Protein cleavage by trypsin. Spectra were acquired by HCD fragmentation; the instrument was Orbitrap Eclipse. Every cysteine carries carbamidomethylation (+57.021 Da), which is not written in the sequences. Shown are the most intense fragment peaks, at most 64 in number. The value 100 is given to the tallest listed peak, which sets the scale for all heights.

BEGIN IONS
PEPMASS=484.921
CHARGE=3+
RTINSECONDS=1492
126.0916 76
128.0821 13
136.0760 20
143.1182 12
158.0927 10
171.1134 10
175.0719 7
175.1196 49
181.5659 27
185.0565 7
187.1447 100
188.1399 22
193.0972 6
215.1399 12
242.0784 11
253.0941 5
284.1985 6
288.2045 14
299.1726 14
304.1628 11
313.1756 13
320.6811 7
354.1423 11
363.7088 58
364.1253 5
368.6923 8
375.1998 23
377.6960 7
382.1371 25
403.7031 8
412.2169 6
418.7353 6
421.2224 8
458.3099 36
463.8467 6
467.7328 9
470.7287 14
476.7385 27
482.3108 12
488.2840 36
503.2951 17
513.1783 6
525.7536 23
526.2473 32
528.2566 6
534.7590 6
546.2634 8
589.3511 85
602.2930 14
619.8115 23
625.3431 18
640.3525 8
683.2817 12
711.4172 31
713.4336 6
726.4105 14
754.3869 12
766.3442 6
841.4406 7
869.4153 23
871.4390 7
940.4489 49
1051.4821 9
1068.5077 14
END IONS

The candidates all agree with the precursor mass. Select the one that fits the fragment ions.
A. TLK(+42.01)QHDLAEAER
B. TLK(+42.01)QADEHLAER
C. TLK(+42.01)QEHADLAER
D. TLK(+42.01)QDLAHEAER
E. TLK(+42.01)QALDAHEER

B: TLK(+42.01)QADEHLAER. Looking at matched b and y ions, we get 9 for A, 15 for B, 10 for C, 9 for D and 9 for E.

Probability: 99%
Matched peaks:
187.1447: a2
126.0916: immonium K(ac)-NH3
175.1196: y1
940.4489: y8
488.2840: y4
526.2473: y9-NH3^2
382.1371: DEH internal
375.1998: y3
869.4153: y7
525.7536: y9-H2O^2
619.8115: y10^2
625.3431: y5
470.7287: y8^2
299.1726: K(+42.01)Q internal
1068.5077: y9
313.1756: y5^2
215.1399: b2
754.3869: y6
143.1182: immonium K(ac)
304.1628: y2
158.0927: y1-NH3
1051.4821: y9-NH3
368.6923: y6-H2O^2
377.6960: y6^2
534.7590: y9^2
284.1985: LK(+42.01) internal
364.1253: DEH-H2O internal